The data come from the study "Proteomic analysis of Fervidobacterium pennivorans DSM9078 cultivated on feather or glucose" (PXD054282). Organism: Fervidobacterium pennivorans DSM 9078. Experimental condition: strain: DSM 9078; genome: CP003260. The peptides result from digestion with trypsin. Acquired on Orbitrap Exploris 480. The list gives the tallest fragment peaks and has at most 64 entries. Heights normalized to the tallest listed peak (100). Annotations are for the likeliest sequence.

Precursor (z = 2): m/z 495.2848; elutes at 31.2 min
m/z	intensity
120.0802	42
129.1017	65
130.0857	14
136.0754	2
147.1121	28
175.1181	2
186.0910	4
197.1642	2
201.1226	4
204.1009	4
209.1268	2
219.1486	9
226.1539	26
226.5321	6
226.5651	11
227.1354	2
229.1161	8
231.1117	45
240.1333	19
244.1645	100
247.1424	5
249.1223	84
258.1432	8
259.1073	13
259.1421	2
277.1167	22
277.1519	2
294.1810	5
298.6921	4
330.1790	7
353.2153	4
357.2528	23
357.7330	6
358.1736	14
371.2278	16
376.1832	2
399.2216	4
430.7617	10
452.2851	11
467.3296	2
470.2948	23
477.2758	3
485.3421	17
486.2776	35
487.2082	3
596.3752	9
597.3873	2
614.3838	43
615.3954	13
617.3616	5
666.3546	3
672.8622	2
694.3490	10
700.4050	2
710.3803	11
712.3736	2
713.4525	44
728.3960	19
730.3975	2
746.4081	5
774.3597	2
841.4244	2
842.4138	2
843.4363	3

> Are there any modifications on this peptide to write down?
Negative.

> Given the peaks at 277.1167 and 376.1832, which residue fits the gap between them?
Observed 99.0665, residue mass 99.0684, matched to valine (V).

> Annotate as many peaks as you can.
immonium F 120.0802
y1-H2O 129.1017
y1-NH3 130.0857
y1 147.1121
VE-CO internal 201.1226
FV-CO internal 219.1486
y2-H2O 226.1539
y2-NH3 227.1354
VE internal 229.1161
EK-H2O internal 240.1333
y2 244.1645
FV internal 247.1424
a2 249.1223
EK internal 258.1432
b2-H2O 259.1073
b2 277.1167
y5-H2O++ 298.6921
EKL-H2O internal 353.2153
b3-H2O 358.1736
EKL internal 371.2278
b3 376.1832
y7++ 430.7617
y4-H2O 467.3296
VEKL internal 470.2948
y4 485.3421
precursor-H2O++ 486.2776
y5-H2O 596.3752
y5 614.3838
y6 713.4525
b6-H2O 728.3960
b6 746.4081

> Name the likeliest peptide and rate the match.
- EFVEKLPK | secure

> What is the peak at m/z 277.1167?
The ion b2 accounts for m/z 277.1167: the first 2 residues (EF), charge 1+.

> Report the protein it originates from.
Hydroxylamine reductase (hcp, H9UDV4), residues 300 to 307.